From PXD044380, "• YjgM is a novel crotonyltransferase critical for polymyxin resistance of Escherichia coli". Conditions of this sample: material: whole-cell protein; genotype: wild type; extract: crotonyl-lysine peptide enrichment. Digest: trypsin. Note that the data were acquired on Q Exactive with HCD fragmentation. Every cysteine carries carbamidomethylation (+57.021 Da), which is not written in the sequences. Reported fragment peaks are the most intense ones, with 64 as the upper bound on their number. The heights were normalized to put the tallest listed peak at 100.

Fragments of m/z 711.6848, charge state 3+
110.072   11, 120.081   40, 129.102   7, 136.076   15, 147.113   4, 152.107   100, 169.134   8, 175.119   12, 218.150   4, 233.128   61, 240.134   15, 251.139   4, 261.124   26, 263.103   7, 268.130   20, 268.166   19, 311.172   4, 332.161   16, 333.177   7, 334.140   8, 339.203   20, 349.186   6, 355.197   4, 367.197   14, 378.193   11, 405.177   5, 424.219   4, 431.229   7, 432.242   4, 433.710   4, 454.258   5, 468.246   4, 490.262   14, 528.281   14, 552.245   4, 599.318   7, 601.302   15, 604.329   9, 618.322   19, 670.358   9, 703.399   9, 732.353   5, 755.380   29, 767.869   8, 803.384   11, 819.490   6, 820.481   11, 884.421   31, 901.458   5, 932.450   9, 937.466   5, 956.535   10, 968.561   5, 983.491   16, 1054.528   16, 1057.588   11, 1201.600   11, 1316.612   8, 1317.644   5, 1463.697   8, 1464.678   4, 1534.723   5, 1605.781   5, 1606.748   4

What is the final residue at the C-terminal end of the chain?
R, arginine.

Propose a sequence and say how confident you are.
* PYAK(cr)AAFDFAVEHQSVER - 0.90

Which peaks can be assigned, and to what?
110.072 H immonium, 120.081 F immonium, 136.076 Y immonium, 175.119 y1+, 233.128 a2+, 261.124 b2+, 263.103 int FD, 268.166 int AK(cr), 332.161 b3+, 334.140 int AFD, 339.203 int AK(cr)A, 378.193 y6++, 405.177 int AAFD, 431.229 int YAK(cr), 433.710 y7-H2O++, 490.262 y4+, 528.281 b4+, 599.318 b5+, 601.302 y10++, 618.322 y5+, 670.358 b6+, 732.353 y12++, 755.380 y6+, 767.869 y13++, 803.384 y14++, 884.421 y7+, 932.450 b8+, 983.491 y8+, 1054.528 y9+, 1201.600 y10+, 1316.612 y11+, 1463.697 y12+, 1534.723 y13+, 1605.781 y14+

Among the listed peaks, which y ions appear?
y1, y4, y5, y6, y7, y8, y9, y10, y11, y12, y13 and y14.